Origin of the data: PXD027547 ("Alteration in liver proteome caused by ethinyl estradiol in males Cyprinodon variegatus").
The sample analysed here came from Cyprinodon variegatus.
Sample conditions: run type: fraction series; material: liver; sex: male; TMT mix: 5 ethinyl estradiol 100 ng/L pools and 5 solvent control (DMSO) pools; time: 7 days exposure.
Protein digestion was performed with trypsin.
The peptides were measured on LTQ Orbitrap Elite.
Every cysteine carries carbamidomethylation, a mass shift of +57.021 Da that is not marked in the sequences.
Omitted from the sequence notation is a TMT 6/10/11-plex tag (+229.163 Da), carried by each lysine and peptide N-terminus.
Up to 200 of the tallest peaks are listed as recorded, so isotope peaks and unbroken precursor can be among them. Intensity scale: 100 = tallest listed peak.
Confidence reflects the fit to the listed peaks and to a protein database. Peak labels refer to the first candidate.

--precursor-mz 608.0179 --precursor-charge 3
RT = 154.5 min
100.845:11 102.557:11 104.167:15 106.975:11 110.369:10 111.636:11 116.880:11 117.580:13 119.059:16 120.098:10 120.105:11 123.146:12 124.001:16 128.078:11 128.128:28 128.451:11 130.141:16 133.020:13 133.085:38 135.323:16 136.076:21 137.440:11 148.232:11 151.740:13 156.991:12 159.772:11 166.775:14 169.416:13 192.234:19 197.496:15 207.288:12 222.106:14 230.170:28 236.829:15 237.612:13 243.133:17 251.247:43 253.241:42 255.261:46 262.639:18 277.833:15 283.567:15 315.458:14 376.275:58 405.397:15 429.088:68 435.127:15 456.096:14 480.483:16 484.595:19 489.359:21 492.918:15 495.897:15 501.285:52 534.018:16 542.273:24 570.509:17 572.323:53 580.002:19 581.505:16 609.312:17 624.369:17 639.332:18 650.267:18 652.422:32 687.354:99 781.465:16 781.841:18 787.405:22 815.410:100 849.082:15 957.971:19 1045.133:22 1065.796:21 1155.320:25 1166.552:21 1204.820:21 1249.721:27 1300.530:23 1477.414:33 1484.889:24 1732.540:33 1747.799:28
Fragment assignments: 128.13: tag reporter, 130.14: tag reporter, 136.08: imm. Y, 230.17: whole tag, 376.28: y1+, 489.36: y2+, 501.29: b3+, 572.32: b4+, 652.42: y3+, 687.35: b5+, 781.47: y4+, 815.41: b6+
Peptide candidates:
  AAEADQIIEYLK (99%)
Calculated mass: 1821.0290 Da
Explained intensity: 28%
Backbone bonds with an ion: 8 of 11
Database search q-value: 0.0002
Source protein: Aminoacyl tRNA synthetase complex interacting multifunctional protein 1a (A0A3Q2FDV9)
Position in protein: 23-34
Organism: Cyprinodon variegatus
Precursor neutral mass: 1821.032 Da
Residues the ladder does not order: A1-E3